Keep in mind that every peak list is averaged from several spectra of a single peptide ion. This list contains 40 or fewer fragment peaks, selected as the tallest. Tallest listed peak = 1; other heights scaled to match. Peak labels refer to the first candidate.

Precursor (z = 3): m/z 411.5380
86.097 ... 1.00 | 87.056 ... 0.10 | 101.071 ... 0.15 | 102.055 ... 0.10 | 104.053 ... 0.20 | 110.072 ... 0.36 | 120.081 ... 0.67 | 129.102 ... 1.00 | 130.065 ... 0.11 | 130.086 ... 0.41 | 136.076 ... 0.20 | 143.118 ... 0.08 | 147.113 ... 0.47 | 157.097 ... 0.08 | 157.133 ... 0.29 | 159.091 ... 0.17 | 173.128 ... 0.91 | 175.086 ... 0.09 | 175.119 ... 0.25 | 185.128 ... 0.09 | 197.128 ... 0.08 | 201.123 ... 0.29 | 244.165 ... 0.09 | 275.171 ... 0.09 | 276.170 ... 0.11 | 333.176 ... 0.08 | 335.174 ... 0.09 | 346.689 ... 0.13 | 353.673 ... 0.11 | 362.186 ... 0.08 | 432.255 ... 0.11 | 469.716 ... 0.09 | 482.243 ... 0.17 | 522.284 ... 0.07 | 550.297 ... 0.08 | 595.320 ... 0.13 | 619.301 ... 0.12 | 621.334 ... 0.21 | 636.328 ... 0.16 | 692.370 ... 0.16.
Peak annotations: 147.113 [y1+ +K]; 335.174 [y3+ +GM]; 482.243 [y4+ +F]; 619.301 [y5+ +H]; 129.102 [y1-H2O+]; 130.086 [y1-NH3+]; 469.716 [b8-NH3++]; 87.056 [imm N]; 101.071 [imm Q]; 104.053 [imm M]; 110.072 [imm H]; 120.081 [imm F]; 159.091 [imm W]
Peptide matches:
1) KGNQWHFGMK (90%)
Calculated monoisotopic mass: 1231.5920 Da; Backbone bonds with an ion: 4 of 9; Residues the ladder does not order: K1-W5, G8-M9

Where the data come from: The analysed material came from Escherichia coli. Acquired with HCD fragmentation.